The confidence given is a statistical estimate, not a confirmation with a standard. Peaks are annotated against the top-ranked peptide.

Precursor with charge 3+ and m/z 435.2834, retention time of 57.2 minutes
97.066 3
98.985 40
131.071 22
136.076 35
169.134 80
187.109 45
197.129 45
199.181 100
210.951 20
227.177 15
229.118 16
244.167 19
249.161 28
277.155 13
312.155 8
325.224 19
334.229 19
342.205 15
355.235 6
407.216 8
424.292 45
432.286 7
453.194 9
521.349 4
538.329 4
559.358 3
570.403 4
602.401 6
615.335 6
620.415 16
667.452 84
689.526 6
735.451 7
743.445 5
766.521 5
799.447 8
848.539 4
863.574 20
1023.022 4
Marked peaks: 199.181: a2, 667.452: y6, 424.292: int(VPVK), 863.574: y8, 244.167: y2, 334.229: y6++, 325.224: y3-H2O, 620.415: int(PVPVKV), 227.177: b2, 342.205: b3, 312.155: int(DVP), 432.286: y8++, 766.521: y7, 521.349: int(PVPVK), 538.329: b5, 570.403: y5
Best match: IIDVPVPVKVPK
How sure: firm, 99%
Theoretical neutral mass: 1302.8275 Da
Mass error: +0.7 ppm
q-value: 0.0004
Measured neutral mass: 1302.828 Da
Order taken from the database: V8-V10, P11-K12

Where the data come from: Sample source (organism): Plasmodium falciparum 3D7. Sample conditions: strain: 3D7. Digestion enzyme: trypsin. Tandem mass spectra were obtained on Q Exactive HF-X by means of HCD fragmentation.